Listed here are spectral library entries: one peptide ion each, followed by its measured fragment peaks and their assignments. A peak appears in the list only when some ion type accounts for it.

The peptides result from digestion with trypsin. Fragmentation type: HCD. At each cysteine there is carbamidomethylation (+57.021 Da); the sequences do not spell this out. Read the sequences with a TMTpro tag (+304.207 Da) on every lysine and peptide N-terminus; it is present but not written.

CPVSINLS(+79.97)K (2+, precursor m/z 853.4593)
305.212	6	tag ion
374.234	3	y4-H3PO4++
437.247	6	a1
451.317	9	y1
465.242	27	b1
520.338	6	y2-H3PO4
562.295	1	b2
572.353	2	y8-H3PO4++
618.315	1	y2
633.367	4	a3
633.422	5	y3-H3PO4
661.362	10	b3
730.384	2	b4-H2O
747.464	10	y4-H3PO4
748.394	7	b4
804.471	100	precursor-H3PO4++
833.482	1	a5
843.466	2	b5-H2O
860.547	4	y5-H3PO4
861.477	5	b5
947.578	10	y6-H3PO4
975.519	5	b6
1046.645	1	y7-H3PO4
1088.602	4	b7
1143.698	21	y8-H3PO4
1157.623	3	b8-H3PO4
1241.673	1	y8
Assignment confidence: secure, 99%